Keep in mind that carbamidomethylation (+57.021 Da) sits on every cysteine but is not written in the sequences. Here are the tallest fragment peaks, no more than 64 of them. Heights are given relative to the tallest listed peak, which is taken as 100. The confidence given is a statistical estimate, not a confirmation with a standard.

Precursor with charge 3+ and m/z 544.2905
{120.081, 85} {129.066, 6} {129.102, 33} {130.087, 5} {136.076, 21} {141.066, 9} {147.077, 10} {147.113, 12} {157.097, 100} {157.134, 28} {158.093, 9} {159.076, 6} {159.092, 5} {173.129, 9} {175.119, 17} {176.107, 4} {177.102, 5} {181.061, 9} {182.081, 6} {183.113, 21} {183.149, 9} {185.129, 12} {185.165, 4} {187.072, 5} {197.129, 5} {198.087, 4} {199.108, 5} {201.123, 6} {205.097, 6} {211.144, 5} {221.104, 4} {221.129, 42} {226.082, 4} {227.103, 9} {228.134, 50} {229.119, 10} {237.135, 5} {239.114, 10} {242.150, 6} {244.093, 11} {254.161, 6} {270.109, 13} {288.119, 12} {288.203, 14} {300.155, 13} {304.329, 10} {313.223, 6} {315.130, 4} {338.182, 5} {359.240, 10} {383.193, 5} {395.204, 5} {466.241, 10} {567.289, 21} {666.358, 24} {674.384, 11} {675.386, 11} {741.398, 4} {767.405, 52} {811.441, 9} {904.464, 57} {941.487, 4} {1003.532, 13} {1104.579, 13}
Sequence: VGALDATVHTVTAGRY, near certain, 99%
Modified residues: none; Precursor error: +1.3 ppm; Matched intensity: 61%; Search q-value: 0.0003; Measured neutral mass: 1629.850 Da; Termini: one end was not made by the enzyme; Order not fixed by the main ion series: V1-G2, L4-A6
Assignments: y1 182.081, y2 338.182, y3 395.204, y4 466.241, y5 567.289, y6 666.358, y7 767.405, y8 904.464, y9 1003.532, y10 1104.579, b2 157.097, b3 228.134, a2 129.102, internal-GA 129.066, internal-AL-CO 157.134, internal-DA-CO 159.076, internal-TV-CO 173.129, internal-TV-H2O 183.113, internal-AL 185.129, internal-DA 187.072, internal-TV 201.123, internal-HT-H2O 221.104, internal-LD 229.119, internal-VH 237.135, internal-HT 239.114, internal-GAL 242.150, internal-DAT-H2O 270.109, internal-DAT 288.119, internal-ALD 300.155, immonium Y 136.076

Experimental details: Protease used: trypsin. Spectra were acquired on Q Exactive.